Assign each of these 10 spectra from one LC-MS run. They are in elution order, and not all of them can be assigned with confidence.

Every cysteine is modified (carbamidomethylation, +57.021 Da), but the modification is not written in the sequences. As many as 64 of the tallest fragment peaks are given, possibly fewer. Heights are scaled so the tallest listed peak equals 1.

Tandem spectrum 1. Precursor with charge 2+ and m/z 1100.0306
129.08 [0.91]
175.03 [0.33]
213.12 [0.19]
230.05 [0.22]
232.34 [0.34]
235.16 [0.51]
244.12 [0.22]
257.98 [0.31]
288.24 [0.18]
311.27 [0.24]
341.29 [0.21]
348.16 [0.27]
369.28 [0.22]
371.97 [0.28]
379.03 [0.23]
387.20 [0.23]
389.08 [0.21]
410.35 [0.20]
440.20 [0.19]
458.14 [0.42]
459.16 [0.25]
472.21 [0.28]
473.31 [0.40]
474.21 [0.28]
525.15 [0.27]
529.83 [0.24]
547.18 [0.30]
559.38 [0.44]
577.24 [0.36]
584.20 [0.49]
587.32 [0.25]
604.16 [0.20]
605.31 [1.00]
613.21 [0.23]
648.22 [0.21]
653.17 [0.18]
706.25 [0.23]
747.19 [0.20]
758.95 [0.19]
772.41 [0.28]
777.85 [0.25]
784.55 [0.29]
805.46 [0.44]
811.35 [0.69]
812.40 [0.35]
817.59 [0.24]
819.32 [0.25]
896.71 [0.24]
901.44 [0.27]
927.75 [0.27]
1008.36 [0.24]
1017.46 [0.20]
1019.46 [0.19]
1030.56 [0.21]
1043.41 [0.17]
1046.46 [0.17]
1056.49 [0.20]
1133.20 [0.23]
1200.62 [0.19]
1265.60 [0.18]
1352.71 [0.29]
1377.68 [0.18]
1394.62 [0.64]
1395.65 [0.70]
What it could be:
- SIKETFVPPTNHTYPHMEA, probability 90%
Molecular formula: C99H147N25O30S; Monoisotopic mass: 2198.0466 Da; Intensity explained: 20%; Species: Mycolicibacterium smegmatis
Assigned peaks:
  311.27 b3-H2O
  440.20 b4-H2O
  458.14 b4
  559.38 b5
  584.20 y5
  706.25 b6
  747.19 y6
  805.46 b7
  1056.49 y18++
  1200.62 y10
  1377.68 y12-NH3
  1394.62 y12

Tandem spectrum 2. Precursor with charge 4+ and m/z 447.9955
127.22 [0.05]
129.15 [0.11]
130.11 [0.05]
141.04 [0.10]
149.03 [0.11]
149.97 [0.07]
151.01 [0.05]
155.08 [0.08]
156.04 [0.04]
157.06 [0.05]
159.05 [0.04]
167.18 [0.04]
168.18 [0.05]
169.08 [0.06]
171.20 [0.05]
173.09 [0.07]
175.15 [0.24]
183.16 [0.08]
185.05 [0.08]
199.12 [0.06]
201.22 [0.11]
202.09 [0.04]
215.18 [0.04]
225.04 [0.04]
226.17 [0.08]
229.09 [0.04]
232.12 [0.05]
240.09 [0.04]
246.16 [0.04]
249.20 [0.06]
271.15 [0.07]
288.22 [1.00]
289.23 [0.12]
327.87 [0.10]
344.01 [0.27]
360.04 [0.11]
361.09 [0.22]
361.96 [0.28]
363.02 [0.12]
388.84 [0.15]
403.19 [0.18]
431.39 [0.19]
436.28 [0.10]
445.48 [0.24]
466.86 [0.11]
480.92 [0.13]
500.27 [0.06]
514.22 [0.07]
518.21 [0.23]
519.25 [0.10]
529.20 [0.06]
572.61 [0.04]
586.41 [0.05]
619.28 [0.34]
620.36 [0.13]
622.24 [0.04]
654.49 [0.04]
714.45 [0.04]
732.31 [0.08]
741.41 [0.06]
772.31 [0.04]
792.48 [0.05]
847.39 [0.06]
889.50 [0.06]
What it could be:
- APGAHKLDIGPITDDIR, probability 99%
Molecular formula: C78H129N23O25; Monoisotopic mass: 1787.9530 Da; Intensity explained: 42%; Species: Mycolicibacterium smegmatis
Assigned peaks:
  141.04 a2
  149.03 b4++
  157.06 y1-H2O
  169.08 b2
  175.15 y1
  226.17 b3
  271.15 y2-NH3
  288.22 y2
  403.19 y3
  480.92 b10++
  518.21 y4
  519.25 y4 M+1
  619.28 y5
  620.36 y5 M+1
  714.45 y6-H2O
  732.31 y6

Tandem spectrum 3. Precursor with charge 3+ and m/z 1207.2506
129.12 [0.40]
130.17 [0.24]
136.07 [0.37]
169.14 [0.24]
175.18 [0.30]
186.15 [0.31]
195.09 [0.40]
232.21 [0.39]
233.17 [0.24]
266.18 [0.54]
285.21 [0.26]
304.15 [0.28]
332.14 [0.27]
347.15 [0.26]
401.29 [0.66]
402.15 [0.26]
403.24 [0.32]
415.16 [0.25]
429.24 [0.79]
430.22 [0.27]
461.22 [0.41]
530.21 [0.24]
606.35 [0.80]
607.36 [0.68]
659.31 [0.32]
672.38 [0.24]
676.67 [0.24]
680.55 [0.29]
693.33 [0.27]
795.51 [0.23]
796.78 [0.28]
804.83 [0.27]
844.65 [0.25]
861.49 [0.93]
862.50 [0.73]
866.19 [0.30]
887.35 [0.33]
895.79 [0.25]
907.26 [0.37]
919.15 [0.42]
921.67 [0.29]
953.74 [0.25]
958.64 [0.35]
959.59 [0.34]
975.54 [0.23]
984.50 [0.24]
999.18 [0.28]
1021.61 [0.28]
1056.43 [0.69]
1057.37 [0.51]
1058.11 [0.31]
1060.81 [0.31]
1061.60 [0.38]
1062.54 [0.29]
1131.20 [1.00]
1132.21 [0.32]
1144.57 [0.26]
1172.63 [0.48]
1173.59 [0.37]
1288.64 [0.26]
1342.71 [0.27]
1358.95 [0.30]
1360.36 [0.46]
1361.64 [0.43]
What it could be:
- KVVHTSSGGSVYGTPPAYPTSEDMPVNPASPYAAGK, probability 60%
Assigned peaks:
  129.12 y1-H2O
  136.07 Y immonium
  186.15 y2-H2O
  347.15 y7++
  606.35 y6
  693.33 y7
  861.49 y9
  975.54 y10
  1021.61 b11-H2O
  1342.71 b14-H2O

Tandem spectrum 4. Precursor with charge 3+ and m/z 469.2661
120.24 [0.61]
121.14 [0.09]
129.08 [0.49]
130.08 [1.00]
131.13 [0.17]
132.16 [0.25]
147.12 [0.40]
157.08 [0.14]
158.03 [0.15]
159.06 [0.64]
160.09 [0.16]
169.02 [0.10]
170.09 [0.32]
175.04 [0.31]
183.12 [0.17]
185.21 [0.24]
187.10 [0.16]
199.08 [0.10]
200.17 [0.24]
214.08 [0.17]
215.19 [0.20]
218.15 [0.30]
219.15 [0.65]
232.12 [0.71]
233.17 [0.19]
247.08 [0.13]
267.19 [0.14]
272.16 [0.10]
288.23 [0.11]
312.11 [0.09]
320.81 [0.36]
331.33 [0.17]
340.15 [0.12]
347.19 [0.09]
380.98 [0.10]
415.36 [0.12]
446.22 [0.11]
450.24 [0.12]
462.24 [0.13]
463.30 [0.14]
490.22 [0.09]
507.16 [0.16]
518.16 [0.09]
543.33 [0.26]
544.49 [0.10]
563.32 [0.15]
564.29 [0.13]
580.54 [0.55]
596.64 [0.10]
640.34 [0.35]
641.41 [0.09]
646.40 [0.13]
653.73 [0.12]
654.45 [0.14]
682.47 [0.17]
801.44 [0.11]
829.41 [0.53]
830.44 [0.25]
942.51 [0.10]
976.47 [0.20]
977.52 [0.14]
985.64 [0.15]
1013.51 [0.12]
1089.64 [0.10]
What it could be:
- VFFGERPLEIAK, probability 99%
Molecular formula: C67H104N16O17; Monoisotopic mass: 1404.7765 Da; Intensity explained: 26%; Species: Mycolicibacterium smegmatis
Assigned peaks:
  120.24 F immonium
  129.08 y1-H2O
  147.12 y1
  200.17 y2-H2O
  218.15 y2
  219.15 a2
  247.08 b2
  331.33 y3
  507.16 y9++
  580.54 y10++

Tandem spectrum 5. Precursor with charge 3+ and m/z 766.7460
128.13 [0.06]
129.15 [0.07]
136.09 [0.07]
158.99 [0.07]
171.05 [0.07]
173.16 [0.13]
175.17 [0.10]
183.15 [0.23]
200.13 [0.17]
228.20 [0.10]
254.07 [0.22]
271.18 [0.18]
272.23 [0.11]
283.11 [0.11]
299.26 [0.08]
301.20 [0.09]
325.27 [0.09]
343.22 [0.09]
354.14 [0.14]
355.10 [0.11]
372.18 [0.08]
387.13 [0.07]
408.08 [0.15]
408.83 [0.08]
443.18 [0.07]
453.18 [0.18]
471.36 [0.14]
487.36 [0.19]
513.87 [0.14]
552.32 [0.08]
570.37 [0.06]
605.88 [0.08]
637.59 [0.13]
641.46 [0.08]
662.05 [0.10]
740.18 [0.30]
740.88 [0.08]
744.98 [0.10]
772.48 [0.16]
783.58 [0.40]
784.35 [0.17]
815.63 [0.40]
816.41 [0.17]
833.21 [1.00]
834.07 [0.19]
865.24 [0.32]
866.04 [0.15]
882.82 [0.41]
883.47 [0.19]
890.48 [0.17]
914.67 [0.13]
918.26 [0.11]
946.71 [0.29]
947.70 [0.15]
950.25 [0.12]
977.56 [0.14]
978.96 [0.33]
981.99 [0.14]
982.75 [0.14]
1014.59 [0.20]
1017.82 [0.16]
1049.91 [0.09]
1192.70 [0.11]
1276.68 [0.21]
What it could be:
- VTAAGAVVSGVIPM[Oxidation]VDRGDIAAGR, probability 90%
Molecular formula: C97H168N30O32S; Monoisotopic mass: 2297.2162 Da; Intensity explained: 31%; Species: Mycolicibacterium smegmatis
Assigned peaks:
  173.16 a2
  175.17 y1
  183.15 b2-H2O
  254.07 b3-H2O
  325.27 b4-H2O
  343.22 b4
  372.18 a5
  443.18 a6
  453.18 b6-H2O
  471.36 b6
  487.36 y5
  552.32 b7-H2O
  570.37 b7
  637.59 y12++
  815.63 y16++ or y8
  865.24 y17++
  914.67 y18++
  950.25 y19++
  978.96 y20++
  1049.91 y22++

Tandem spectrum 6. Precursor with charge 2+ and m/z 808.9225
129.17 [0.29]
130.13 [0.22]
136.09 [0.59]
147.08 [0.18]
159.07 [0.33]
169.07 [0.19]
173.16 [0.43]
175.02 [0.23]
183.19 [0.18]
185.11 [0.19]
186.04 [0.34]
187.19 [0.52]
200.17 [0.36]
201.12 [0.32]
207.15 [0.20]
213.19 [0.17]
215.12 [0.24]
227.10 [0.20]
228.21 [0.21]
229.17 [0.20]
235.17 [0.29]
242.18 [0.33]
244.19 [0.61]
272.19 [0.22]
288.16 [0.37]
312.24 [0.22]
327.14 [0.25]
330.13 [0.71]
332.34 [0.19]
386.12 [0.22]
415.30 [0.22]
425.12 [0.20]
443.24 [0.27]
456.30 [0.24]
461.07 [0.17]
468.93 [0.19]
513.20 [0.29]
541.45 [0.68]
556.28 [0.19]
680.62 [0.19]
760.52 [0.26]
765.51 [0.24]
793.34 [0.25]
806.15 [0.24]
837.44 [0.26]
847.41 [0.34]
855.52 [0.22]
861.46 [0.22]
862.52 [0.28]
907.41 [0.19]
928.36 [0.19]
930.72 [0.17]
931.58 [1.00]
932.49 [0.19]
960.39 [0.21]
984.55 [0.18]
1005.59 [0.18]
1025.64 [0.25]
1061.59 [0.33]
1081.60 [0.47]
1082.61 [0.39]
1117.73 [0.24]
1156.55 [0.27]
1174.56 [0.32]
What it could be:
- TLDILTIADAEEAGGK, probability 99%
Molecular formula: C69H117N17O27; Monoisotopic mass: 1615.8305 Da; Intensity explained: 25%
Assigned peaks:
  129.17 y1-H2O
  147.08 y1
  186.04 y2-H2O
  187.19 a2
  215.12 b2
  330.13 b3
  415.30 a4 or y9-H2O++
  443.24 b4
  461.07 y5
  556.28 b5
  847.41 y9
  960.39 y10
  1061.59 y11
  1156.55 b11
  1174.56 y12

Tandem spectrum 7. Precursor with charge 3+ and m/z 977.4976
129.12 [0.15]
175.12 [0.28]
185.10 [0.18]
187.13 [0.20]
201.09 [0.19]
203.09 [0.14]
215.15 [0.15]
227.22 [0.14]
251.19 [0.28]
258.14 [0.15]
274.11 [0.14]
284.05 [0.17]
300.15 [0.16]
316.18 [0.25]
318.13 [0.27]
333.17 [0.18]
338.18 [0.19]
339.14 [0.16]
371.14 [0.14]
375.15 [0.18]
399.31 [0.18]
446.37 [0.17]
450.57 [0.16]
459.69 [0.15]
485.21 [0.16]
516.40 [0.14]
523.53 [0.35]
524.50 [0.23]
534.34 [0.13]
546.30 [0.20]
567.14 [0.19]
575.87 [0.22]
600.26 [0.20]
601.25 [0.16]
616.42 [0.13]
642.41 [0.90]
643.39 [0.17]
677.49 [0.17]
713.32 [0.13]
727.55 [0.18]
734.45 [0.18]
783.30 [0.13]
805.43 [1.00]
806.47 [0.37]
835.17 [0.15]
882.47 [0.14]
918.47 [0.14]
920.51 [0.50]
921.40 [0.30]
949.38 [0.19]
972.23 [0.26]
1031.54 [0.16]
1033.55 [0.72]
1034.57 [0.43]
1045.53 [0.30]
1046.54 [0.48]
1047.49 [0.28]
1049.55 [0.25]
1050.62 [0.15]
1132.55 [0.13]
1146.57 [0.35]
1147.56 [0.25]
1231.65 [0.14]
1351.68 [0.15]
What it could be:
- LHSPVAETTITVDSEGFILDYPGLAER, probability 99%
Molecular formula: C131H204N32O44; Monoisotopic mass: 2929.4709 Da; Intensity explained: 51%
Assigned peaks:
  175.12 y1
  251.19 b2
  338.18 b3
  375.15 y3
  516.40 b5-H2O or b10-H2O++
  534.34 b5
  575.87 b11++
  642.41 y6
  643.39 y6 M+1
  734.45 b7
  805.43 y7
  806.47 y7 M+1
  918.47 b9-H2O
  920.51 y8
  921.40 y8 M+1
  949.38 b18++
  1031.54 b10-H2O
  1033.55 y9
  1034.57 y9 M+1
  1049.55 b10
  1050.62 b10 M+1
  1132.55 b11-H2O
  1146.57 y10
  1147.56 y10 M+1
  1231.65 b12-H2O

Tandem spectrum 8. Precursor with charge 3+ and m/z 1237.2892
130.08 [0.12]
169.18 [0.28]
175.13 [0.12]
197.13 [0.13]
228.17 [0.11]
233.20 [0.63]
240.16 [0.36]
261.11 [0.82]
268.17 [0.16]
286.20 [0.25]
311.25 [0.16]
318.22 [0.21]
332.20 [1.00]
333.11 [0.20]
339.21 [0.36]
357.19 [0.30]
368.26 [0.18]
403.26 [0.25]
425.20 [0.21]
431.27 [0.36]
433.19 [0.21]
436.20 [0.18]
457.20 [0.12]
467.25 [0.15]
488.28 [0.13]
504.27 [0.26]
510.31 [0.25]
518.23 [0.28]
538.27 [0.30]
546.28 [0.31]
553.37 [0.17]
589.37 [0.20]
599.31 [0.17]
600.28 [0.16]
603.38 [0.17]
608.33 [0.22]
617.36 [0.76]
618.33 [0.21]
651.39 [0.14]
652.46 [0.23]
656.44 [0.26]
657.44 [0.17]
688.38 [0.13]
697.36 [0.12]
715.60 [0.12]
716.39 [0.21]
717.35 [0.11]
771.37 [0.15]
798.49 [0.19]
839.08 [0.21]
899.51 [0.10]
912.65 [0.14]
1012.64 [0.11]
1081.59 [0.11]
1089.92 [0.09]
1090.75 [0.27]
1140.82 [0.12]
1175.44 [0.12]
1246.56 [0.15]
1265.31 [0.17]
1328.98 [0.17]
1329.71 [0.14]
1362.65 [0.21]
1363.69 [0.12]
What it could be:
- M[Oxidation]IAVDAVPAAVGATFTPAQLHTDGIAYLQYTSGSTR, probability 90%
Molecular formula: C164H257N43O53S; Monoisotopic mass: 3708.8458 Da; Intensity explained: 44%
Assigned peaks:
  175.13 y1
  233.20 a2
  261.11 b2
  332.20 b3
  403.26 y4-NH3 or a4
  431.27 b4
  546.28 b5
  589.37 a6
  599.31 b6-H2O
  608.33 y6
  617.36 b6
  618.33 b6 M+1
  688.38 a7
  716.39 b7
  717.35 b7 M+1
  771.37 y7
  899.51 y8
  1012.64 y9
  1089.92 y20++ or b22++
  1140.82 y21++
  1246.56 y11
  1328.98 y25++

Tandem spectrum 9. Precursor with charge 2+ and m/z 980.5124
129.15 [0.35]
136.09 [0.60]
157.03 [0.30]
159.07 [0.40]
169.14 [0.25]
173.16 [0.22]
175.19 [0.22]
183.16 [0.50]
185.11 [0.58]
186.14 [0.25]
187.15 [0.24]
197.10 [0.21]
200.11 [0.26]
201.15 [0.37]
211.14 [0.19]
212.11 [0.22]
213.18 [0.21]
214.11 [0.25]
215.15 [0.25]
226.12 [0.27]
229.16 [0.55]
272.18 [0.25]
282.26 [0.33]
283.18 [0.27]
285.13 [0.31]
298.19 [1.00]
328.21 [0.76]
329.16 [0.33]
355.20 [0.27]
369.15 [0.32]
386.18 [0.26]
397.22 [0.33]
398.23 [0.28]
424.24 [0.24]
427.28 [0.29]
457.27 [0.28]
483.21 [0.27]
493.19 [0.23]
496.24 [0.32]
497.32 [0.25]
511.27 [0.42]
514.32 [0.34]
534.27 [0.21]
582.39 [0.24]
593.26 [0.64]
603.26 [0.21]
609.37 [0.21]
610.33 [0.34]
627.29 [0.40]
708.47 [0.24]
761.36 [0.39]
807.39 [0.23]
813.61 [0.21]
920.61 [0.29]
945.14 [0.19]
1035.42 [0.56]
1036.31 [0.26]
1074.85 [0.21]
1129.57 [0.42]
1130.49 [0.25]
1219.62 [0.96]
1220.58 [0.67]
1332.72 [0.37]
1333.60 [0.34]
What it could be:
- SPLVGPQFVDLVDAYSPR, probability 99%
Molecular formula: C90H138N22O27; Monoisotopic mass: 1959.0102 Da; Intensity explained: 26%; Species: Mycolicibacterium smegmatis
Assigned peaks:
  136.09 Y immonium
  157.03 a2
  175.19 y1
  185.11 b2
  272.18 y2
  298.19 b3
  397.22 b4
  534.27 b6-NH3
  593.26 y5
  708.47 y6
  807.39 y7
  920.61 y8
  1035.42 y9
  1036.31 y9 M+1

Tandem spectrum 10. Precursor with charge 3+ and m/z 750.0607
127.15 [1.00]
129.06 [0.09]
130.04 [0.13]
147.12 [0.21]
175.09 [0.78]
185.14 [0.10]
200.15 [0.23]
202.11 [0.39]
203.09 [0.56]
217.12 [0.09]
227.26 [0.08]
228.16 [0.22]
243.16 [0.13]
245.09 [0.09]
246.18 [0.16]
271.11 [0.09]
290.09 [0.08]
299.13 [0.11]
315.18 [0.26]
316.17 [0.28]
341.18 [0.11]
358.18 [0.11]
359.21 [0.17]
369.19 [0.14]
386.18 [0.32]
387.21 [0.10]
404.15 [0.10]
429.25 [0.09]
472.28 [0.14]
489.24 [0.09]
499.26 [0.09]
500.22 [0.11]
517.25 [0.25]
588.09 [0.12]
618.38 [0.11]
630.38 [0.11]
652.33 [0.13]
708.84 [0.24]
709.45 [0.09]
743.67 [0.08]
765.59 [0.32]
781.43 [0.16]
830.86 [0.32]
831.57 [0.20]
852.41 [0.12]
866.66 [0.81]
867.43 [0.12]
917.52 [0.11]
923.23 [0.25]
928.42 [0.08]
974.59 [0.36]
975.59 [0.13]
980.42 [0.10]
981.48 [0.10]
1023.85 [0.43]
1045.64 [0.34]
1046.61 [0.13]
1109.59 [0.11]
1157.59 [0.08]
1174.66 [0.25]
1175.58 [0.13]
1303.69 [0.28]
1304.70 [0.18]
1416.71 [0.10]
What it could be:
- AMSNIAMLLEEAGSSLRDIVK, probability 99%
Molecular formula: C95H166N26O32S2; Monoisotopic mass: 2247.1603 Da; Intensity explained: 66%
Assigned peaks:
  129.06 y1-H2O
  147.12 y1
  175.09 a2
  185.14 b2-H2O
  203.09 b2
  228.16 y2-H2O
  246.18 y2
  290.09 b3
  341.18 y3-H2O
  359.21 y3
  386.18 b4-H2O
  387.21 b4-H2O M+1
  404.15 b4
  489.24 a5
  499.26 b5-H2O
  500.22 b5-NH3
  517.25 b5
  588.09 y11++
  630.38 y5
  652.33 y12++
  708.84 y13++
  743.67 y6
  765.59 y14++
  830.86 y15++
  866.66 y16++
  917.52 y8
  923.23 y17++
  928.42 b9-NH3
  974.59 y9
  975.59 y9 M+1
  980.42 y18++
  1023.85 y19++
  1045.64 y10
  1046.61 y10 M+1
  1157.59 y11-NH3
  1174.66 y11
  1175.58 y11 M+1
  1303.69 y12
  1304.70 y12 M+1
  1416.71 y13

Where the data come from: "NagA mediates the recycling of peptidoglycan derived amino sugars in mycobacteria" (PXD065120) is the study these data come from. Sample origin: Mycolicibacterium smegmatis. Sample details: material: whole cells; medium: Middlebrook 7H9; time: mid-exponential phase (OD600 0.8); genotype: nagA deletion mutant. Enzyme: trypsin. Which instrument? Orbitrap Fusion. MS2 resolution: low (0.5 m/z tolerance).